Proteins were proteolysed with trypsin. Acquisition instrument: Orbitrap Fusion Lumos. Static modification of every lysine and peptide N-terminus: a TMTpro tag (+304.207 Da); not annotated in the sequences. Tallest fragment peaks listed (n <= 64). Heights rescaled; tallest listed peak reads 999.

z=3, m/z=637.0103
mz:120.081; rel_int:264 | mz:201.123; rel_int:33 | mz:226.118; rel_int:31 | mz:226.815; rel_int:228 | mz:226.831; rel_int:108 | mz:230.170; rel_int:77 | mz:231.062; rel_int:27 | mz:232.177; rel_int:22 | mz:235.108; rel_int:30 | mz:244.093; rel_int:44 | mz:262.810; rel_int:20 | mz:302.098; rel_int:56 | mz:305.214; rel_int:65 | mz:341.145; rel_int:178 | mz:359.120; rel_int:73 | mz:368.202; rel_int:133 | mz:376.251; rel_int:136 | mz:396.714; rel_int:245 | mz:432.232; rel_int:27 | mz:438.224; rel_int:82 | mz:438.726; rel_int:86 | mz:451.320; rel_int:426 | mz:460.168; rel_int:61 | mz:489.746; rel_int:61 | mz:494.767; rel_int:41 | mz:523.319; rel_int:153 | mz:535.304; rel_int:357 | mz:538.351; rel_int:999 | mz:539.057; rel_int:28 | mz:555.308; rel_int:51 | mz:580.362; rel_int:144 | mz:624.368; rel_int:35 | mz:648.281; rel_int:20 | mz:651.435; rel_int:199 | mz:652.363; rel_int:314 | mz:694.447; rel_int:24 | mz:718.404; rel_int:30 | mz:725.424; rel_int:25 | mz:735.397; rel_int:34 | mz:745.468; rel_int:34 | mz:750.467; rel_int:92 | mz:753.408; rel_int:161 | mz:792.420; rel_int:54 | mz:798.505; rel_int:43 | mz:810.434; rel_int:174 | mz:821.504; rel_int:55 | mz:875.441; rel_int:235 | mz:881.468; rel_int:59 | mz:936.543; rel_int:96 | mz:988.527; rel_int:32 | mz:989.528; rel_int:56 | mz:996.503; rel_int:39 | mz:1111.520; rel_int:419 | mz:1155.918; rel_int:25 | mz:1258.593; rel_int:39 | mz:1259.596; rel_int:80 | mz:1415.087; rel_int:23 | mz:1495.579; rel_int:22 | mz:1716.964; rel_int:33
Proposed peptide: AFETGADDFISK, probability 99%
Elemental formula: C74[13C]14H135N15[15N]4O27; Calculated mass: 1908.0126 Da; Mass error: -1.8 ppm; Matched intensity: 57%; Source protein: Two-component response regulator (Bd0233, Q6MR66); Location: 120-131; Protein's organism: Bdellovibrio bacteriovorus
Peaks accounted for:
mz:120.081; rel_int:264; ion:immonium F | mz:201.123; rel_int:33; ion:internal IS | mz:226.118; rel_int:31; ion:? | mz:226.815; rel_int:228; ion:? | mz:226.831; rel_int:108; ion:? | mz:230.170; rel_int:77; ion:? | mz:231.062; rel_int:27; ion:internal DD | mz:232.177; rel_int:22; ion:? | mz:235.108; rel_int:30; ion:? | mz:244.093; rel_int:44; ion:internal GAD | mz:262.810; rel_int:20; ion:? | mz:302.098; rel_int:56; ion:internal ADD | mz:305.214; rel_int:65; ion:tag ion | mz:341.145; rel_int:178; ion:? | mz:359.120; rel_int:73; ion:internal GADD | mz:368.202; rel_int:133; ion:? | mz:376.251; rel_int:136; ion:b1+ | mz:396.714; rel_int:245; ion:? | mz:432.232; rel_int:27; ion:? | mz:438.224; rel_int:82; ion:? | mz:438.726; rel_int:86; ion:? | mz:451.320; rel_int:426; ion:y1+ | mz:460.168; rel_int:61; ion:? | mz:489.746; rel_int:61; ion:? | mz:494.767; rel_int:41; ion:? | mz:523.319; rel_int:153; ion:b2+ | mz:535.304; rel_int:357; ion:? | mz:538.351; rel_int:999; ion:y2+ | mz:539.057; rel_int:28; ion:? | mz:555.308; rel_int:51; ion:? | mz:580.362; rel_int:144; ion:? | mz:624.368; rel_int:35; ion:a3+ | mz:648.281; rel_int:20; ion:? | mz:651.435; rel_int:199; ion:y3+ | mz:652.363; rel_int:314; ion:b3+ | mz:694.447; rel_int:24; ion:? | mz:718.404; rel_int:30; ion:? | mz:725.424; rel_int:25; ion:? | mz:735.397; rel_int:34; ion:b4-H2O+ | mz:745.468; rel_int:34; ion:? | mz:750.467; rel_int:92; ion:? | mz:753.408; rel_int:161; ion:b4+ | mz:792.420; rel_int:54; ion:b5-H2O+ | mz:798.505; rel_int:43; ion:y4+ | mz:810.434; rel_int:174; ion:b5+ | mz:821.504; rel_int:55; ion:? | mz:875.441; rel_int:235; ion:? | mz:881.468; rel_int:59; ion:b6+ | mz:936.543; rel_int:96; ion:? | mz:988.527; rel_int:32; ion:? | mz:989.528; rel_int:56; ion:? | mz:996.503; rel_int:39; ion:b7+ | mz:1111.520; rel_int:419; ion:b8+ | mz:1155.918; rel_int:25; ion:? | mz:1258.593; rel_int:39; ion:b9+ | mz:1259.596; rel_int:80; ion:? | mz:1415.087; rel_int:23; ion:? | mz:1495.579; rel_int:22; ion:? | mz:1716.964; rel_int:33; ion:?